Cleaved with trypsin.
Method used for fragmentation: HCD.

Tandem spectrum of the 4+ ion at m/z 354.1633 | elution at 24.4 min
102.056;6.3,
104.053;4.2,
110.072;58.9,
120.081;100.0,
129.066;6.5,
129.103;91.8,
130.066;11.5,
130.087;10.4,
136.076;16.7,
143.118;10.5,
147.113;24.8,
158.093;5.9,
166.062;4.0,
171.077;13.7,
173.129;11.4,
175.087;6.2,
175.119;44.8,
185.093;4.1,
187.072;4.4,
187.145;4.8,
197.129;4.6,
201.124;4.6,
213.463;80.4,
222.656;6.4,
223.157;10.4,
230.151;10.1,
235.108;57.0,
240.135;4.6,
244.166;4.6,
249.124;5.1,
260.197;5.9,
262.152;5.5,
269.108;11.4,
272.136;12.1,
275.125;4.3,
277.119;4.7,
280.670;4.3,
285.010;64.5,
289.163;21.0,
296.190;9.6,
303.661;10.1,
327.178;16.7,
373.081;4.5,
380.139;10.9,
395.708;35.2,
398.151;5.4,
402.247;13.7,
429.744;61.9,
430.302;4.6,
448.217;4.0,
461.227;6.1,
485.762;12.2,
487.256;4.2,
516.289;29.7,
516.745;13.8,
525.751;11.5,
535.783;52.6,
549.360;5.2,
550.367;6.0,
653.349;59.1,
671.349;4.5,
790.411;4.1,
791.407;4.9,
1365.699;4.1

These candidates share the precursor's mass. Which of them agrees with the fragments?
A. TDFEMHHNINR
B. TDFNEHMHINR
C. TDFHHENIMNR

A fits best. b and y ions that find a matching peak: 10 for A, 4 for B and 3 for C.

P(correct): 99%
Interpreted peaks: 102.056 -> imm. E, 104.053 -> imm. M, 110.072 -> imm. H, 120.081 -> imm. F, 158.093 -> y1-17, 175.119 -> y1, 272.136 -> y2-17, 289.163 -> y2, 327.178 -> y5^2, 380.139 -> internal EMH-18, 395.708 -> y6^2, 398.151 -> internal EMH, 402.247 -> y3, 461.227 -> y7^2, 516.289 -> y4, 516.745 -> y8-18^2, 525.751 -> y8^2, 653.349 -> y5, 790.411 -> y6